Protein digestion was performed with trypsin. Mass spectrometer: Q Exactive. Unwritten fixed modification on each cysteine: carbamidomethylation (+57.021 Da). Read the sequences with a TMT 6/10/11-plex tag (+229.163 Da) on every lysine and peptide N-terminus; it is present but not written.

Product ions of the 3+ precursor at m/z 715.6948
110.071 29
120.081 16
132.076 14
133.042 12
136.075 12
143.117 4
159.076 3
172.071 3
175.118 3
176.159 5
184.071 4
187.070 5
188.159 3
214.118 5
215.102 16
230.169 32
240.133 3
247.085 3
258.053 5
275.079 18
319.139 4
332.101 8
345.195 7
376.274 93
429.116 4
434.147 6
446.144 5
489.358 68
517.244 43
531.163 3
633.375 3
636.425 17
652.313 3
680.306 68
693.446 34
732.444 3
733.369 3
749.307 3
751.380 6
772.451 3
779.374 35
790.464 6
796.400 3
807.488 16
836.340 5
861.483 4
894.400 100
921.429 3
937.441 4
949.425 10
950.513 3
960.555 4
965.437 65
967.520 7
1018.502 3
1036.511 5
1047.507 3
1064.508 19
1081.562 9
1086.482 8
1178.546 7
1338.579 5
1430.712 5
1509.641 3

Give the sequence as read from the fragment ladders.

Converting the precursor at m/z 715.6948 (3+) to neutral mass gives 2144.063 Da.

y series read C-terminus first; origin at water plus a proton (19.018):
y1 376.274: +357.256 = K(+229.16)
y2 489.358: +113.084 = L/I
y3 636.425: +147.067 = F
y4 693.446: +57.021 = G
y5 807.488: +114.042 = N
y6 967.520: +160.032 = C(+57.02)
y7 1081.562: +114.042 = N
Gap between the last y ion and the whole peptide (MH+): 1063.51 = a gap, not read here

From a start of one proton (1.007), the b ions read from the N-terminal end:
b1 345.195: +344.188 = D with the terminal +229.16
b3 517.244: +172.049 = tentatively D + G, order unknown
b4 680.306: +163.062 = Y
b5 779.374: +99.068 = V
b6 894.400: +115.026 = D
b7 965.437: +71.037 = A
b8 1064.508: +99.071 = V
b9 1178.546: +114.038 = N
b10 1338.579: +160.033 = C(+57.02)
b12 1509.641: +171.062 = tentatively G + N, order unknown
From: last b ion; to: whole peptide (MH+ - H2O); difference: 617.42 = a gap, not read here

The steps fix D(172.049 Da)YVDAVNCNGFLK, where a mass stands for residues that they leave open. I and L are not distinguished.

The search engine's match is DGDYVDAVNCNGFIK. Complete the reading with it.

172.049 Da is GD, whose residues add up to 172.048.
Its calculated mass is 2144.061 Da, and the precursor gives 2144.063.

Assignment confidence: 99%
Interpreted peaks:
376.274,y1
489.358,y2
636.425,y3
693.446,y4
807.488,y5
967.520,y6
1081.562,y7
345.195,b1
517.244,b3
680.306,b4
779.374,b5
894.400,b6
965.437,b7
1064.508,b8
1178.546,b9
1338.579,b10
1509.641,b12
790.464,y5-NH3
652.313,a4
751.380,a5
937.441,a7
1036.511,a8
159.076,int DA-CO
172.071,int NG
187.070,int DA
214.118,int VN
215.102,int VD
247.085,int NC-CO
275.079,int NC
319.139,int NGF
332.101,int CNG
446.144,int NCNG
120.081,immonium F
133.042,immonium C(cam)
136.075,immonium Y
230.169,tag ion